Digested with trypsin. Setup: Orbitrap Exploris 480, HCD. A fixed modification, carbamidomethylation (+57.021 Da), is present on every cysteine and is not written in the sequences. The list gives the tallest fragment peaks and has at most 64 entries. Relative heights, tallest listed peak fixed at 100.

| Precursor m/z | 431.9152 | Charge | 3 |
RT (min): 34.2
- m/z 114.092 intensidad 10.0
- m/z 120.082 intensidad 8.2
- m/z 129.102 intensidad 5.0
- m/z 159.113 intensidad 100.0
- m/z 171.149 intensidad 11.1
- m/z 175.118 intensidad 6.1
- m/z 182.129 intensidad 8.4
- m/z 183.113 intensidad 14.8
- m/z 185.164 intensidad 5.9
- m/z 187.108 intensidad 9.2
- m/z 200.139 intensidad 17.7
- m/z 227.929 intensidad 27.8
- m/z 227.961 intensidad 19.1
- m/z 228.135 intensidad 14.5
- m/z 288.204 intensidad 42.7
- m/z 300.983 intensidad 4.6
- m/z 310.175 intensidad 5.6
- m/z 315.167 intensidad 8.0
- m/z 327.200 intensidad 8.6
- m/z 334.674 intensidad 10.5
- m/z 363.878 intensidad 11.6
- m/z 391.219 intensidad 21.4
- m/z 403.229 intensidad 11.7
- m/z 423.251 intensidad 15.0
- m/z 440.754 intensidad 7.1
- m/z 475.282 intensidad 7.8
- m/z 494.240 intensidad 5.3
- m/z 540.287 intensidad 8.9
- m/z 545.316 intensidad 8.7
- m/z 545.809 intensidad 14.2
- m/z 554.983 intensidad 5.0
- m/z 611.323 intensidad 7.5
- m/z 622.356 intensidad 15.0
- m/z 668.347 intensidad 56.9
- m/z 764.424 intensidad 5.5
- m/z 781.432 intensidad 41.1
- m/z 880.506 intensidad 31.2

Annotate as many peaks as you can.
175.118 is y1 +R, 288.204 is y2 +L, 403.229 is y3 +D, 540.287 is y4 +H, 611.323 is y5 +A, 668.347 is y6 +G, 334.674 is y6^2, 781.432 is y7 +L, 391.219 is y7^2, 880.506 is y8 +V, 440.754 is y8^2, 187.108 is b2 +SV, 315.167 is b3 +Q, 545.316 is y10-H2O^2, 545.809 is y10-NH3^2, 159.113 is a2, 200.139 is internal VQ-CO, 228.135 is internal VQ

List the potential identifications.
SVQVVLGAHDLR
Certainty: near certain

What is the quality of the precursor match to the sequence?
m/z (calc) = 431.9140; error = +2.8 ppm.

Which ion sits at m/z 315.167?
For m/z 315.167, the assignment is b3: the first 3 residues (SVQ), charge 1+.

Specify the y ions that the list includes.
y1, y2, y3, y4, y5, y6, y7 and y8.